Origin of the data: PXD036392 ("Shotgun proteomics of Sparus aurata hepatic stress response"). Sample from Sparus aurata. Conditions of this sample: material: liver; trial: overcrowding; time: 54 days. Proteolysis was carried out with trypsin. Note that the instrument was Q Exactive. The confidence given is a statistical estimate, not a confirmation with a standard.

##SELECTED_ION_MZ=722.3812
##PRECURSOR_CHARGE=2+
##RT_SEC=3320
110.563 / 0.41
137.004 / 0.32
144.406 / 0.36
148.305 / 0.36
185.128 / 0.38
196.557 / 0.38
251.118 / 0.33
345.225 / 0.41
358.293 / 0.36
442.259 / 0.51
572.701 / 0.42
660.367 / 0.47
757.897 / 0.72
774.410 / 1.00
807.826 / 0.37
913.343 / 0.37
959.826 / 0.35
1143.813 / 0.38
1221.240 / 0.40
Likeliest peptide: IAGNSNLNTVDGLR, high
Calculated mass: 1442.7478 Da; Mass error: +0.1 ppm; Explained intensity: 27%; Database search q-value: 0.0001; Stretches of unproven order: I1-A2, G3-L7, T9-D11, G12-R14
Assignments:
b2: 185.128
y3: 345.225
y6: 660.367
y7: 774.410